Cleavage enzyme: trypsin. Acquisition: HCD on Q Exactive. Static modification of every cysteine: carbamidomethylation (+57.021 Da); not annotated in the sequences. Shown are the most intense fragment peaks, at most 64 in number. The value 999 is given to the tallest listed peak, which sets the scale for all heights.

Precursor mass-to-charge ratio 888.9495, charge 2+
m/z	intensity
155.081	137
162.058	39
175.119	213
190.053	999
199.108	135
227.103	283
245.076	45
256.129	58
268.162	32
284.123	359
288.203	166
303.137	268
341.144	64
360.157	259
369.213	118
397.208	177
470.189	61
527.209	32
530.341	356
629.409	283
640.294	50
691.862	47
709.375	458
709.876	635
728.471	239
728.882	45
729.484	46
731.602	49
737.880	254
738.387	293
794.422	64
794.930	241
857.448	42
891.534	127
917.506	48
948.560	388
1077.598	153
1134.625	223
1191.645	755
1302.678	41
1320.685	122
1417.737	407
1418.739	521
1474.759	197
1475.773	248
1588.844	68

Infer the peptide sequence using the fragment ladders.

With a charge of 2+, the precursor at m/z 888.9495 amounts to 1775.884 Da as a neutral molecule.

y ladder as read from the C-terminus, with water plus a proton (19.018) as the base:
y1 175.119: +156.101 = R
y2 288.203: +113.084 = L/I
y(n) 530.341: +242.138 = a mass that would fit E + L/I, or K + N
y(n) 629.409: +99.068 = V
y(n) 728.471: +99.062 = V
y(n) 891.534: +163.063 = Y
y(n) 948.560: +57.026 = G
y(n) 1077.598: +129.038 = E
y(n) 1134.625: +57.027 = G
y(n) 1191.645: +57.020 = G
y(n) 1320.685: +129.040 = E
y(n) 1417.737: +97.052 = P
y(n) 1474.759: +57.022 = G
Beyond the last y ion, up to the whole peptide (MH+): 302.13 = a gap, left open

Series: b; read from: N-terminus; start: a proton (1.007):
b1 190.053: +189.046 = M(+15.99) with the terminal +42.01
b2 303.137: +113.084 = L/I
b3 360.157: +57.020 = G

Together the steps give (ac)-M(ox)LGPEGGEGYVV[242.138]LR, with each open stretch written as its mass. I and L are not distinguished.

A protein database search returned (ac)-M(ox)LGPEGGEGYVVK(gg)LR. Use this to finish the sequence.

K(gg) accounts for the 242.138 gap (calc. 242.138).
Its calculated mass is 1775.888 Da, and the precursor gives 1775.884.

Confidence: firm, 99%
Peaks accounted for:
155.081: GP internal
162.058: a1
175.119: y1
190.053: b1
199.108: PE-CO internal
227.103: PE internal
284.123: GPE internal
288.203: y2
303.137: b2
341.144: GPEG internal
360.157: b3
397.208: LGPE internal
470.189: PEGGE internal
527.209: PEGGEG internal
530.341: y3
629.409: y4
709.375: y12++
709.876: y12++ M+1
728.471: y5
728.882: y13-H2O++
737.880: y13++
738.387: y13++ M+1
794.422: y14++
891.534: y6
948.560: y7
1077.598: y8
1134.625: y9
1191.645: y10
1302.678: y11-H2O
1320.685: y11
1417.737: y12
1418.739: y12 M+1
1474.759: y13
1475.773: y13 M+1